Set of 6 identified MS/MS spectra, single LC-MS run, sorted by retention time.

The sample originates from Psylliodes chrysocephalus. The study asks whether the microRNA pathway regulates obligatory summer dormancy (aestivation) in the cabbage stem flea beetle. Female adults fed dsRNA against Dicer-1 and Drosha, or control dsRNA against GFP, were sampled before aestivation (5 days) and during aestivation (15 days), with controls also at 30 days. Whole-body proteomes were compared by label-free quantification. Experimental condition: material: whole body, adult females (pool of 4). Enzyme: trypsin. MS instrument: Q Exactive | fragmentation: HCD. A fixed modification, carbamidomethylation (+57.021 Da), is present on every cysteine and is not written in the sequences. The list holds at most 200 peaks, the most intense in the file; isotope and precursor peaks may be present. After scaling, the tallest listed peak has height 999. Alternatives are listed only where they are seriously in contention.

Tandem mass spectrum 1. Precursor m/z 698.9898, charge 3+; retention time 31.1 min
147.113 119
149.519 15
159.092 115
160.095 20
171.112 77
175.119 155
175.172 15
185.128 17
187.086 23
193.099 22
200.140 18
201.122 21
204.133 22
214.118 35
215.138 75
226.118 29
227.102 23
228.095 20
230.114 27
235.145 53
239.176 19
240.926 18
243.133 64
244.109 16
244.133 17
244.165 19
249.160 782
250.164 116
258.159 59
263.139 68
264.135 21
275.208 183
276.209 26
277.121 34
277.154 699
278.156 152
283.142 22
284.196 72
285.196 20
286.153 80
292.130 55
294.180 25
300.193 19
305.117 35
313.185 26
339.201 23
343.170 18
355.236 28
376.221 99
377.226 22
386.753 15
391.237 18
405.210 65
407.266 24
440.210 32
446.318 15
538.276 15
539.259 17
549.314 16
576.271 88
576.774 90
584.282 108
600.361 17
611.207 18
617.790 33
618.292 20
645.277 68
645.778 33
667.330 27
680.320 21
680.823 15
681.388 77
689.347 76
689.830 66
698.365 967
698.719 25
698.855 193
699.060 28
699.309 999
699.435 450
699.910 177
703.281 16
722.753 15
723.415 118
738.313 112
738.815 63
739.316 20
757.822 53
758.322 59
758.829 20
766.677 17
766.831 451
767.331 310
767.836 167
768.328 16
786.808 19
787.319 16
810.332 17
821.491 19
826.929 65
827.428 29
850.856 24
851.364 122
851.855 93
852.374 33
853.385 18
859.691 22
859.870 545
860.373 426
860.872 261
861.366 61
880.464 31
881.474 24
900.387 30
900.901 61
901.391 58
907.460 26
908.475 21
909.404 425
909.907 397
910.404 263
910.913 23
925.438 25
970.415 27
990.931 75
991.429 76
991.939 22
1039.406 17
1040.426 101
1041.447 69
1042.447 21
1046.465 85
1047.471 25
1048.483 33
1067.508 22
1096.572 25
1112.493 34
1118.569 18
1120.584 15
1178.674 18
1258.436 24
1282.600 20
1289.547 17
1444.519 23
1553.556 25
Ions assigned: y1 = 147.113, y2 = 275.208, y9 = 909.404, y10 = 1046.465, y12 = 1289.547, y12++ = 645.277, y13++ = 738.313, y14++ = 766.831, y15++ = 859.870, y17++ = 990.931, b2 = 277.154, b3 = 376.221, b8 = 1048.483, y14-H2O++ = 757.822, y14-NH3++ = 758.322, y15-H2O++ = 850.856, y15-NH3++ = 851.364, y16-H2O++ = 900.387, a2 = 249.160, parent++ = 1047.471, int(YV-CO) = 235.145, int(WG) = 244.109, int(VW-CO) = 258.159, int(YV) = 263.139, int(VW) = 286.153, immonium W = 159.092, immonium W iso1 = 160.095, a2 iso1 = 250.164, y2 iso1 = 276.209, b2 iso1 = 278.156, b3 iso1 = 377.226, y12++ iso1 = 645.778, y13++ iso1 = 738.815, y13++ iso2 = 739.316, y14-NH3++ iso1 = 758.829, y14++ iso1 = 767.331, y14++ iso2 = 767.836, y15++ iso1 = 860.373, y15++ iso2 = 860.872, y15++ iso3 = 861.366, y9 iso1 = 910.404, y17++ iso1 = 991.429, y17++ iso2 = 991.939
Proposed peptide: LYVWGWNEHGSCGTGDKK isolated at M+1
How sure: 99%

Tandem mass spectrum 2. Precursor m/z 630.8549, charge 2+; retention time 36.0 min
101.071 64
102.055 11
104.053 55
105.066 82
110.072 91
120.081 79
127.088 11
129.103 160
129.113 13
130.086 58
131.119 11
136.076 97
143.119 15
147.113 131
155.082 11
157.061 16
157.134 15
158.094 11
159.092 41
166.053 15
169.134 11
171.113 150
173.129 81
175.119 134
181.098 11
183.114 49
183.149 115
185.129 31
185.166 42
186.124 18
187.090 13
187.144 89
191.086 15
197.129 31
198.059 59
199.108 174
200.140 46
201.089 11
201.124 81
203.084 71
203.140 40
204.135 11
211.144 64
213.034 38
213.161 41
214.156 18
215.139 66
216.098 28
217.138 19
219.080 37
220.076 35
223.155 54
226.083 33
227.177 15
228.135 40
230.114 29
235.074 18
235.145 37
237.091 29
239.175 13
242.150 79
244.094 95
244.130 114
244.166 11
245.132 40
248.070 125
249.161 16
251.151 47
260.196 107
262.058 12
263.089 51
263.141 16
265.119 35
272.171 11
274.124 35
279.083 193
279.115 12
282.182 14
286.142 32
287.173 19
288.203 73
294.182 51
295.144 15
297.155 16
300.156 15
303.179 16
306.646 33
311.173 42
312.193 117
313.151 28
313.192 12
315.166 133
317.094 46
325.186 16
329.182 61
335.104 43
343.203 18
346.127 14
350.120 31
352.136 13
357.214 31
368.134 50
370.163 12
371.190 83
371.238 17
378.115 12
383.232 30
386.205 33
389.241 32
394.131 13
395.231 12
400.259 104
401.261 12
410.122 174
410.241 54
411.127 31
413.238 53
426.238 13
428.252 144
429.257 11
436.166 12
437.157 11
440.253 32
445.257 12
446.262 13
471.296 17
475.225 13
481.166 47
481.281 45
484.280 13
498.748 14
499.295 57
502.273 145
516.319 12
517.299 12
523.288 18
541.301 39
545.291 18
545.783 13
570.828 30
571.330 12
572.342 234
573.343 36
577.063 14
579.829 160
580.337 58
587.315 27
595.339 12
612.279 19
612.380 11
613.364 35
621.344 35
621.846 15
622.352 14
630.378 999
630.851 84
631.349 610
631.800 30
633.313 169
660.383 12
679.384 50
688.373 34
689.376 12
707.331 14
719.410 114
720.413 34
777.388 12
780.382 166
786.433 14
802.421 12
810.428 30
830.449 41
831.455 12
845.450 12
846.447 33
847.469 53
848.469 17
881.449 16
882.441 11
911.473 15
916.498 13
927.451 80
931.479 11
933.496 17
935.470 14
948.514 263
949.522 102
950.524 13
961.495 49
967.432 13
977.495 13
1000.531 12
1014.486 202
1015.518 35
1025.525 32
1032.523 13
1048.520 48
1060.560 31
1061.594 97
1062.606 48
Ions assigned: y1 = 147.113, y2 = 260.196, y5 = 572.342, y6 = 719.410, y7 = 847.469, y8 = 948.514, y9 = 1061.594, y10++ = 579.829, b2 = 199.108, b3 = 312.193, b4 = 413.238, b5 = 541.301, b6 = 688.373, y1-H2O = 129.103, y1-NH3 = 130.086, y7-NH3 = 830.449, y8-NH3 = 931.479, y10-H2O++ = 570.828, b2-H2O = 181.098, b3-H2O = 294.182, b4-H2O = 395.231, b5-H2O = 523.288, a2 = 171.113, parent-H2O++ = 621.344, int(SQI-H2O) = 311.173, int(PSQ) = 313.151, int(SQI) = 329.182, int(PSQI) = 426.238, int(PITQ) = 440.253, int(PITQF) = 587.315, immonium Q = 101.071, immonium F = 120.081, y10-H2O++ iso1 = 571.330, y5 iso1 = 573.343, parent-H2O++ iso1 = 621.846, parent-H2O++ iso2 = 622.352, b6 iso1 = 689.376, y6 iso1 = 720.413, y7-NH3 iso1 = 831.455, y7 iso1 = 848.469, y8 iso1 = 949.522, y8 iso2 = 950.524, y9 iso1 = 1062.606
Proposed peptide: TPITQFPSQIK isolated at M+1
How sure: 99%

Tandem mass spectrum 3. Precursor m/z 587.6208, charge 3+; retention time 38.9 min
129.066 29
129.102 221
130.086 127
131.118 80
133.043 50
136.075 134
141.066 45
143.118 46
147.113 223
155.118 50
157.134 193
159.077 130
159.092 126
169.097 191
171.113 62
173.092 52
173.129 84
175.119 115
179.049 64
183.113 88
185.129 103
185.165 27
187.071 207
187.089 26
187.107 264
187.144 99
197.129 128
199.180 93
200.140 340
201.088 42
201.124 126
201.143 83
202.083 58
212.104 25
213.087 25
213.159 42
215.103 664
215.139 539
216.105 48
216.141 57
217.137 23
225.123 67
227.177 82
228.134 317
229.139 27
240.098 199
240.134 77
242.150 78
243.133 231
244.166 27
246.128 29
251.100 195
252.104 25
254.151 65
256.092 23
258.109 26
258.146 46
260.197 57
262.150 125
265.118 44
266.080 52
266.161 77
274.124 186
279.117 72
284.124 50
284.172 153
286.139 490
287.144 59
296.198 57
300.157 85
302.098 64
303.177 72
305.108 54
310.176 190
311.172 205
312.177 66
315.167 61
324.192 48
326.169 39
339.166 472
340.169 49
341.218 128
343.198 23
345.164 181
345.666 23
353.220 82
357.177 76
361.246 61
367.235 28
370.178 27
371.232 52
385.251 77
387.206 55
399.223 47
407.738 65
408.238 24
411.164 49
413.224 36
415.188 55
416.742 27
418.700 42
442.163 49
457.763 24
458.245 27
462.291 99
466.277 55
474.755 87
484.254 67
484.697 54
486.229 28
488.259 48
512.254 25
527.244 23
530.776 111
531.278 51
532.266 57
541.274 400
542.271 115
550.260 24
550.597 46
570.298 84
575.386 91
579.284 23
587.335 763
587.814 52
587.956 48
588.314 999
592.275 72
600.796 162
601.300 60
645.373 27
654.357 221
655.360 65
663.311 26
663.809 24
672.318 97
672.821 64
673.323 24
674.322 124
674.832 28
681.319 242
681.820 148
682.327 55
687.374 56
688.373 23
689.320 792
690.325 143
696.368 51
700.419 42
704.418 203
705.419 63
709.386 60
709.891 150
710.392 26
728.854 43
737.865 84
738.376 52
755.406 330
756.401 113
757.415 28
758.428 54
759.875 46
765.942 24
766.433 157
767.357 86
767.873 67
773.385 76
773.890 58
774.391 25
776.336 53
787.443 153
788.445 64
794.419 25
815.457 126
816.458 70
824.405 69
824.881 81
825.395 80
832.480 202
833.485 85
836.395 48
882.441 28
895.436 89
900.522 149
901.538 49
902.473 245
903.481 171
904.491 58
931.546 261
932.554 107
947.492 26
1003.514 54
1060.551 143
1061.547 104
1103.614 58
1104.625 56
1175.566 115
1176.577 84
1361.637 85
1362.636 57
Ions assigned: y1 = 147.113, y2 = 284.172, y4 = 484.254, y5 = 541.274, y6 = 654.357, y7 = 755.406, y8 = 902.473, y9 = 1003.514, y10 = 1060.551, y10++ = 530.776, y11 = 1175.566, y13 = 1361.637, y13++ = 681.319, y14++ = 737.865, y15++ = 773.385, b2 = 215.103, b3 = 286.139, b4 = 399.223, y1-H2O = 129.102, y1-NH3 = 130.086, y2-H2O = 266.161, y7-NH3 = 738.376, y11-H2O++ = 579.284, y13-H2O++ = 672.318, y14-H2O++ = 728.854, a2 = 187.107, a3 = 258.146, a4 = 371.232, int(GAE-H2O) = 240.098, int(ALG) = 242.150, int(GAE) = 258.109, int(DAL) = 300.157, int(GED) = 302.098, int(TLGA) = 343.198, int(DALG) = 357.177, b2 iso1 = 216.105, b3 iso1 = 287.144, y10++ iso1 = 531.278, y6 iso1 = 655.360, y13-H2O++ iso1 = 672.821, y13-H2O++ iso2 = 673.323, y13++ iso1 = 681.820, y13++ iso2 = 682.327, y15++ iso1 = 773.890, y15++ iso2 = 774.391, y8 iso1 = 903.481, y8 iso2 = 904.491, y10 iso1 = 1061.547, y11 iso1 = 1176.577, y13 iso1 = 1362.636
Proposed peptide: VDALGEDGTFTLGAEHK isolated at M+1
How sure: 99%

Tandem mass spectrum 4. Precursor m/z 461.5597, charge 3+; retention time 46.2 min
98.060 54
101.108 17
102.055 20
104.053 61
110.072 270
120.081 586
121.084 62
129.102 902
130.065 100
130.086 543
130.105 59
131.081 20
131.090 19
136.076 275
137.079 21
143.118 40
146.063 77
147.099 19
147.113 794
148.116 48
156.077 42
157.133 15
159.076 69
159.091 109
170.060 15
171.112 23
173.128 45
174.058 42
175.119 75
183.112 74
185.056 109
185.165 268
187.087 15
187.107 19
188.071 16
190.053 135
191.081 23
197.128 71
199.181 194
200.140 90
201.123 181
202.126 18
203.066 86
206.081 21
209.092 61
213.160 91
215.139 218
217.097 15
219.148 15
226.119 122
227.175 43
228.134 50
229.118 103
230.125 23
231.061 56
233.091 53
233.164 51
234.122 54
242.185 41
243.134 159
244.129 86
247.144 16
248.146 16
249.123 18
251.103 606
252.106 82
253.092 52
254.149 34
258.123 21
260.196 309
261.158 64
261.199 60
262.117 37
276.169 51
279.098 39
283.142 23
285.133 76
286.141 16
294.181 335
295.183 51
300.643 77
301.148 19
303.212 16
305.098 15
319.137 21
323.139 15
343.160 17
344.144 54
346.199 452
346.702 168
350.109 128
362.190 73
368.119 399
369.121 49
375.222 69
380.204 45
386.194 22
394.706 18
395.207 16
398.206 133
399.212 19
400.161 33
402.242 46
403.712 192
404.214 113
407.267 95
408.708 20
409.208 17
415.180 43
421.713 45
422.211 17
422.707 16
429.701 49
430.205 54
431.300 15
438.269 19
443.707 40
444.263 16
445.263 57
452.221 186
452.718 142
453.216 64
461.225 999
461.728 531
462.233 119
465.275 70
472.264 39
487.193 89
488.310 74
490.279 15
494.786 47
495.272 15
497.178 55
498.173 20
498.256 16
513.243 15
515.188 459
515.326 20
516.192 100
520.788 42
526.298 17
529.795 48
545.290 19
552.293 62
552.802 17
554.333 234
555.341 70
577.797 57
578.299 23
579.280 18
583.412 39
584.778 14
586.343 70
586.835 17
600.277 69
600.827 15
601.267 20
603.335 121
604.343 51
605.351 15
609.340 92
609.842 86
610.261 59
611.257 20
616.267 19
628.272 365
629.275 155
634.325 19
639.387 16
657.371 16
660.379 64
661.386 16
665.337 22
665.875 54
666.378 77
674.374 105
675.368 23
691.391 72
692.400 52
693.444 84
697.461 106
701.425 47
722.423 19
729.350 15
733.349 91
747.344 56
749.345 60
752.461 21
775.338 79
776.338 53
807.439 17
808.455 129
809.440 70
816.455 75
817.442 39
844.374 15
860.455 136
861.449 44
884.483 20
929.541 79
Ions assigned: y1 = 147.113, y2 = 260.196, y3 = 375.222, y4 = 488.310, y5 = 603.335, y6 = 674.374, y7 = 860.455, y8++ = 494.786, y9++ = 552.293, b2 = 279.098, y1-H2O = 129.102, y1-NH3 = 130.086, y2-H2O = 242.185, a2 = 251.103, parent+++ = 461.225, int(DLD) = 344.144, int(ADLD) = 415.180, immonium K = 101.108, immonium Y = 136.076, immonium W = 159.091, y1-H2O iso1 = 130.105, y1-NH3 iso1 = 131.090, immonium Y iso1 = 137.079, y1 iso1 = 148.116, a2 iso1 = 252.106, y2 iso1 = 261.199, y5 iso1 = 604.343, y5 iso2 = 605.351
Proposed peptide: DYDKWADLDLK isolated at M+1
How sure: 99%

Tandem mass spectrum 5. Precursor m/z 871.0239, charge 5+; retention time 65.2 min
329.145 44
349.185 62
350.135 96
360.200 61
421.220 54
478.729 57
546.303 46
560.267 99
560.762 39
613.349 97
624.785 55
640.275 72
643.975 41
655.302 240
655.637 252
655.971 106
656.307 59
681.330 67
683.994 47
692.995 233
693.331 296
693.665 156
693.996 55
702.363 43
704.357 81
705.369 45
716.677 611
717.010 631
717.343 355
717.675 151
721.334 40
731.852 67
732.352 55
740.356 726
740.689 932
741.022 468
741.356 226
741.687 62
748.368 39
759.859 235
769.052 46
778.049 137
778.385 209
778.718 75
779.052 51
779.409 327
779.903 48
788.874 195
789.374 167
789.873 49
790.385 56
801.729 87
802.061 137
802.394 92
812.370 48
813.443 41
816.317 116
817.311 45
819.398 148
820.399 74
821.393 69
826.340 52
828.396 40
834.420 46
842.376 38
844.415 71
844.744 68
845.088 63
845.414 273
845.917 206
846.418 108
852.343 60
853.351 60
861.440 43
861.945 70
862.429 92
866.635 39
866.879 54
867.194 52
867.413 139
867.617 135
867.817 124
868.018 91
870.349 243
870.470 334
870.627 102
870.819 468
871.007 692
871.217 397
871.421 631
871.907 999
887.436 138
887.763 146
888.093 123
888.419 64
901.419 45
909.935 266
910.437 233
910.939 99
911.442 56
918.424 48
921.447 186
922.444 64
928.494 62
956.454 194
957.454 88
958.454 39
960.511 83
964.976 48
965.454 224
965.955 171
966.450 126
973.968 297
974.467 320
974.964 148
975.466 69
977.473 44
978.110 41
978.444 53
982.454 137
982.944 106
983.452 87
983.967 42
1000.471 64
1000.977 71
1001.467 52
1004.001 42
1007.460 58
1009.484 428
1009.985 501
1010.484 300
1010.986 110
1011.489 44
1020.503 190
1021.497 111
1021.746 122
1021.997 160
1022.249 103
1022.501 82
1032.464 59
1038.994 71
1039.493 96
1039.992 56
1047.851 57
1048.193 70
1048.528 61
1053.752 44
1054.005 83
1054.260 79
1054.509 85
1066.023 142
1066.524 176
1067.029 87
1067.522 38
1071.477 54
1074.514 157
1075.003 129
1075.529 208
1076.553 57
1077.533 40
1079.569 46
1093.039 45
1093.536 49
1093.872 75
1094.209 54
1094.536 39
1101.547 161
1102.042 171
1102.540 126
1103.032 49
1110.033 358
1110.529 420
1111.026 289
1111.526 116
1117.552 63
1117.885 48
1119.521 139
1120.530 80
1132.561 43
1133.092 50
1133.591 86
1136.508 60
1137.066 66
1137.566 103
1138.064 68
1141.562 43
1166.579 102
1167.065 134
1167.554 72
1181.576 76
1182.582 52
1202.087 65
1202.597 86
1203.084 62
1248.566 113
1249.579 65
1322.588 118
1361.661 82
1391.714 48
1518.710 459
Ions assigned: y3 = 360.200, y5 = 546.303, y8 = 819.398, y9 = 956.454, y9++ = 478.729, y10 = 1119.521, y10++ = 560.267, y11 = 1248.566, y11++ = 624.785, y12 = 1361.661, y12++ = 681.330, y13++ = 731.852, y14++ = 788.874, y15++ = 845.414, y16++ = 909.935, y17++ = 973.968, y18++ = 1009.484, y19++ = 1066.023, y20++ = 1101.547, y21++ = 1137.066, y28+++ = 1047.851, b7 = 816.317, b10 = 1071.477, b16++ = 918.424, b17++ = 982.454, b17+++ = 655.302, b18++ = 1038.994, b18+++ = 692.995, b19++ = 1074.514, b19+++ = 716.677, b20++ = 1110.033, b20+++ = 740.356, b21++ = 1166.579, b21+++ = 778.049, b22++ = 1202.087, b22+++ = 801.729, b23+++ = 844.415, b24+++ = 887.436, b29+++ = 1077.533, y16-NH3++ = 901.419, y17-NH3++ = 965.454, y18-H2O++ = 1000.471, y20-NH3++ = 1093.039, parent^5 = 870.627, int(AQE) = 329.145, b17+++ iso1 = 655.637, b17+++ iso2 = 655.971, b17+++ iso3 = 656.307, b18+++ iso1 = 693.331, b18+++ iso2 = 693.665, b18+++ iso3 = 693.996, b19+++ iso1 = 717.010, b19+++ iso2 = 717.343, b19+++ iso3 = 717.675, y13++ iso1 = 732.352, b20+++ iso1 = 740.689, b20+++ iso2 = 741.022, b20+++ iso3 = 741.356, b21+++ iso1 = 778.385, b21+++ iso2 = 778.718, b21+++ iso3 = 779.052, y14++ iso1 = 789.374, y14++ iso2 = 789.873, b22+++ iso1 = 802.061, b22+++ iso2 = 802.394, y8 iso1 = 820.399, b23+++ iso1 = 844.744, y15++ iso1 = 845.917, y15++ iso2 = 846.418, b24+++ iso1 = 887.763, b24+++ iso2 = 888.093, y16++ iso1 = 910.437, y16++ iso2 = 910.939, y16++ iso3 = 911.442, y9 iso1 = 957.454, y9 iso2 = 958.454, y17-NH3++ iso1 = 965.955, y17-NH3++ iso2 = 966.450, y17++ iso1 = 974.467, y17++ iso2 = 974.964, y17++ iso3 = 975.466, y18-H2O++ iso1 = 1000.977, y18++ iso1 = 1009.985, y18++ iso2 = 1010.484, y18++ iso3 = 1010.986, b18++ iso1 = 1039.493, b18++ iso2 = 1039.992, y28+++ iso1 = 1048.193, y28+++ iso2 = 1048.528, y19++ iso1 = 1066.524, y19++ iso2 = 1067.029, y19++ iso3 = 1067.522, y20-NH3++ iso1 = 1093.536, y20++ iso1 = 1102.042, y20++ iso2 = 1102.540, y20++ iso3 = 1103.032, b20++ iso1 = 1110.529, b20++ iso2 = 1111.026, b20++ iso3 = 1111.526, y10 iso1 = 1120.530, y21++ iso1 = 1137.566, y21++ iso2 = 1138.064, b22++ iso1 = 1202.597, y11 iso1 = 1249.579
Proposed peptide: HEAFESDLAAHQDRVEQIAAIAQELNTLEYHDSASVNAR isolated at M+2
How sure: 99%

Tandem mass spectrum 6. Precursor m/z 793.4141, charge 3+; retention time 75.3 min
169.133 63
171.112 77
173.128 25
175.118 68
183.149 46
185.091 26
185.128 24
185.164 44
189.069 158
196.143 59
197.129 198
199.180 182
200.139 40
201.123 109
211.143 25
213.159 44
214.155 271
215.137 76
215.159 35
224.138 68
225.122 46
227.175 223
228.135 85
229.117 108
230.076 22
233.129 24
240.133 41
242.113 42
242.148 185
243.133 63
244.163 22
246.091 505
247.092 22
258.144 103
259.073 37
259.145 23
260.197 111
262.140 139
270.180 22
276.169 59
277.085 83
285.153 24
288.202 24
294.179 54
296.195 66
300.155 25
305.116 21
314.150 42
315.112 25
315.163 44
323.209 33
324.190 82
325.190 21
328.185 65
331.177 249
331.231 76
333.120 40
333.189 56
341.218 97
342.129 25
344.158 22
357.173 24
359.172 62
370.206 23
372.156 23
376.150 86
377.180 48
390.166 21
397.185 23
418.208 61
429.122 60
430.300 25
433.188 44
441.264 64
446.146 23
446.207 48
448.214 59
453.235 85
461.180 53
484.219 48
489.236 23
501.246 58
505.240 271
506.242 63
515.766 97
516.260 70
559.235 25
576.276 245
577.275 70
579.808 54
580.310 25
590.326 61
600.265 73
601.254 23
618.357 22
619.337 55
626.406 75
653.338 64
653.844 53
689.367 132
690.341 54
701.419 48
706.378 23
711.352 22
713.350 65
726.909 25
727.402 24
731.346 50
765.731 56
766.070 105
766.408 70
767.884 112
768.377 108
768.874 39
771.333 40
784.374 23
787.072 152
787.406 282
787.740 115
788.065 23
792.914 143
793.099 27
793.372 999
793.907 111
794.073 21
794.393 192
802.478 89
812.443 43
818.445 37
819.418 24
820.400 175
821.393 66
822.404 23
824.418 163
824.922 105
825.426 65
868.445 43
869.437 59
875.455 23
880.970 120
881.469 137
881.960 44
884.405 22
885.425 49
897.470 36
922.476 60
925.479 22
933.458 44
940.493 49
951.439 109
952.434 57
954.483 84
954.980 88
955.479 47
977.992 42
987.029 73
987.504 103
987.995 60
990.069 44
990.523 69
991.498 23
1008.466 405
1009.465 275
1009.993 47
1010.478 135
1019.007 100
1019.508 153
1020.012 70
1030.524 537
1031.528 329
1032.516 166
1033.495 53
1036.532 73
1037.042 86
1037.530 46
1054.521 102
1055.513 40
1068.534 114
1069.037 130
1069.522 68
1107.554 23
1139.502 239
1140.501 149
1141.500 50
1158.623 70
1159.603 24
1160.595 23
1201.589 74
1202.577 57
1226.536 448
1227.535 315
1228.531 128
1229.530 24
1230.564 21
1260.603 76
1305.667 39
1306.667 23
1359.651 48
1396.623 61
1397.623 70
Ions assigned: y2 = 260.197, y3 = 331.231, y4 = 430.300, y5 = 590.326, y7 = 818.445, y8 = 933.458, y9 = 1030.524, y9++ = 515.766, y10 = 1158.623, y10++ = 579.808, y11 = 1305.667, y11++ = 653.338, y13++ = 767.884, y14++ = 824.418, y15++ = 880.970, y16++ = 954.483, y17++ = 1019.007, y18++ = 1068.534, b2 = 242.148, b3 = 341.218, y17-H2O++ = 1009.993, y18-CH4SO++ = 1036.532, b2-H2O = 224.138, b2-NH3 = 225.122, b3-H2O = 323.209, b3-NH3 = 324.190, b4-NH3 = 453.235, b5-NH3 = 600.265, b6-NH3 = 713.350, b8-NH3 = 940.493, b9-H2O = 1054.521, b10-H2O = 1201.589, b10-NH3 = 1202.577, b15-H2O++ = 885.425, b19-NH3++ = 1107.554, a2 = 214.155, parent-H2O+++ = 787.072, parent-NH3+++ = 787.406, int(PDE) = 342.129, int(VCV) = 359.172, int(EM(ox)L-H2O) = 372.156, int(VEM(ox)) = 376.150, int(EM(ox)L) = 390.166, int(LVEM(ox)) = 489.236, int(NDFK) = 505.240, a2 iso1 = 215.159, int(NDFK) iso1 = 506.242, y10++ iso1 = 580.310, y11++ iso1 = 653.844, parent-NH3+++ iso1 = 787.740, y14++ iso1 = 824.922, y14++ iso2 = 825.426, y15++ iso1 = 881.469, y16++ iso1 = 954.980, y16++ iso2 = 955.479, y17++ iso1 = 1019.508, y17++ iso2 = 1020.012, y9 iso1 = 1031.528, y18-CH4SO++ iso1 = 1037.042, y18++ iso1 = 1069.037, y11 iso1 = 1306.667
Proposed peptide: QLVEM(ox)LLNDFKPDEVCVALK isolated at M+1
How sure: 99%